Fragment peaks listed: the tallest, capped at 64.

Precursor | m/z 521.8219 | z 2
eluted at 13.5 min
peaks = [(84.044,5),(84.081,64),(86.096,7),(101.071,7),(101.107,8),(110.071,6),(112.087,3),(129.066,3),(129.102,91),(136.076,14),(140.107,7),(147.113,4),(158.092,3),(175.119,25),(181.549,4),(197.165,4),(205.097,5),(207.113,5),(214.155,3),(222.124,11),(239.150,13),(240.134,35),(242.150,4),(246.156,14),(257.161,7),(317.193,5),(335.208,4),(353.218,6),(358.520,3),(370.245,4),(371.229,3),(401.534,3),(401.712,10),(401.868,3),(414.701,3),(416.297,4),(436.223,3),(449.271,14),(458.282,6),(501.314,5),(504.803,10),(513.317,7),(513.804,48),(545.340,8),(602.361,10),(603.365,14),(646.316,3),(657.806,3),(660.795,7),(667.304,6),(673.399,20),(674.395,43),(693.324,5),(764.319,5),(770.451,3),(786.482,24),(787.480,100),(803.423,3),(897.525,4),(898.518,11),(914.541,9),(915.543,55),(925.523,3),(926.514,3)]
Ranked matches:
  KQLATK[Propionyl]AAR 90%
PTMs: propionylation on K6
Share of listed intensity explained: 33%
Bonds covered: 8 of 8
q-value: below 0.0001
Precursor neutral mass: 1041.629 Da
Stretches of unproven order: none
Peak identities: 84.044 is Q-NH3 immonium | 84.081 is K-NH3 immonium | 86.096 is L/I immonium | 101.071 is Q immonium | 101.107 is a1 | 112.087 is R-NH3 immonium | 158.092 is y1-NH3 | 175.119 is y1 | 239.150 is b2-H2O | 240.134 is b2-NH3 | 246.156 is y2 | 257.161 is b2 | 317.193 is y3 | 353.218 is b3-NH3 | 370.245 is b3 | 501.314 is y4 | 602.361 is y5 | 673.399 is y6 | 786.482 is y7 | 914.541 is y8

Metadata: Organisms in this study: Escherichia coli and Homo sapiens. Sample conditions: strain: A549; material: cells; treatment: no fixation; dose: 1 mM labeling reagent; time: 30 min labeling; medium: Ham's F-12K with 10% FBS. Cleavage enzyme: trypsin. Data were collected with HCD fragmentation on Orbitrap Eclipse.